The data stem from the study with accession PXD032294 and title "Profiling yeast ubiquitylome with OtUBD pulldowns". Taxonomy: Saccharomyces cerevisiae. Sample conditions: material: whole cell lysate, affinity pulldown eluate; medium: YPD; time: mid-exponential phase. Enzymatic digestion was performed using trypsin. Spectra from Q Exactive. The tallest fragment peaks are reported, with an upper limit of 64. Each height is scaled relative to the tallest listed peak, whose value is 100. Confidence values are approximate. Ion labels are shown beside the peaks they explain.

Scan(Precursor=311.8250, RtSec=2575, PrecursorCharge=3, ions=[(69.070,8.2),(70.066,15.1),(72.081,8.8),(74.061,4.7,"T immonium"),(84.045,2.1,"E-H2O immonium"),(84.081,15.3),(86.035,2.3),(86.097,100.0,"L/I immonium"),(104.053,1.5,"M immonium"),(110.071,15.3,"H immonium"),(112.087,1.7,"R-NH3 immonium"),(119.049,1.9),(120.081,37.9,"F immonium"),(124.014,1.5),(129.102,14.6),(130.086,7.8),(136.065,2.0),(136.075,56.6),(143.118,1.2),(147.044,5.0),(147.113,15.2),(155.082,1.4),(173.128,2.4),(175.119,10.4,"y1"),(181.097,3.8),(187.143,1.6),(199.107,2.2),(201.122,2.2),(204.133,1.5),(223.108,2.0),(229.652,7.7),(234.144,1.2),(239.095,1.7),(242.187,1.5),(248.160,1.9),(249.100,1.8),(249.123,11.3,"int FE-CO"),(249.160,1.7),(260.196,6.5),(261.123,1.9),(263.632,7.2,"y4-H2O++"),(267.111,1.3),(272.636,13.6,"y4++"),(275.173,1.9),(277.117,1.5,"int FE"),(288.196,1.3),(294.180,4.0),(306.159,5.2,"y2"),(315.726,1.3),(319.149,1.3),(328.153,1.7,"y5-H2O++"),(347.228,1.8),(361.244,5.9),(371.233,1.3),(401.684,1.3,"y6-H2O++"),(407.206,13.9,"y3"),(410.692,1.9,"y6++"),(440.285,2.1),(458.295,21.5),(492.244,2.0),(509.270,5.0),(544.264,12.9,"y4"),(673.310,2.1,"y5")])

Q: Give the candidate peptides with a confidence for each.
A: {"IFEHTMR": 0.99}

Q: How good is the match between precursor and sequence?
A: Theoretical m/z = 311.8252, thus error = -0.7 ppm.

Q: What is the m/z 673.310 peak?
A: m/z 673.310 is due to y5, that is, the last 5 residues (EHTMR), charge 1+.

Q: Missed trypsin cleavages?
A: None present.

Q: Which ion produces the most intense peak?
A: m/z 86.097 is labelled L/I immonium, which refers to the immonium ion of leucine or isoleucine.